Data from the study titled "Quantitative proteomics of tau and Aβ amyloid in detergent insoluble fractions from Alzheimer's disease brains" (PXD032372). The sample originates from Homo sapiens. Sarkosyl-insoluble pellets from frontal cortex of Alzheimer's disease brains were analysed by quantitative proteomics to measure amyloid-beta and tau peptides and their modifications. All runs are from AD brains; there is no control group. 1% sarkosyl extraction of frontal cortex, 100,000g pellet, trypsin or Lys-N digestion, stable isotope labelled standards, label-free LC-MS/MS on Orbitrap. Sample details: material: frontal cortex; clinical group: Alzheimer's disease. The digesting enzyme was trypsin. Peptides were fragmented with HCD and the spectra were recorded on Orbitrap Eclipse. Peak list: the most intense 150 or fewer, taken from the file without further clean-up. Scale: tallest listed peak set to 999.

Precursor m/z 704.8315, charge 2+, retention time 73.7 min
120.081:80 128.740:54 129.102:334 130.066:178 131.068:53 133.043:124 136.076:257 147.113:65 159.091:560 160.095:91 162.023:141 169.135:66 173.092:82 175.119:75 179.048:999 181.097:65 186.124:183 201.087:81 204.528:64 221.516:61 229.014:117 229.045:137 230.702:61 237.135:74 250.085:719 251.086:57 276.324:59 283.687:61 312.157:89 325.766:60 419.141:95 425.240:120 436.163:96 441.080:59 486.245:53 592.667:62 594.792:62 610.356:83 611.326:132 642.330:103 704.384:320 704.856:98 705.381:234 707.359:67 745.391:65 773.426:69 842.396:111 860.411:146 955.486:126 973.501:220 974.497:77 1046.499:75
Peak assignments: 133.043: Imm-C(cam), 136.076: Imm-Y, 159.091: Imm-W, 160.095: Imm-W iso1, 173.092: a2, 179.048: y1, 186.124: internal-GK, 201.087: b2, 250.085: y2, 251.086: y2 iso1, 312.157: internal-PVD, 425.240: internal-PVDI, 436.163: y3, 745.391: b7, 842.396: b8-H2O, 860.411: b8, 955.486: b9-H2O, 973.501: b9, 974.497: b9 iso1
Proposed sequence: EAYGKPVDIWAC(cam)
Probability: 0.99
Other possibilities: none in contention
Mods: carbamidomethylation on C12
Chemical formula: C64H93N15O19S
Precursor neutral mass: 1407.648 Da
Termini: one end was not made by the enzyme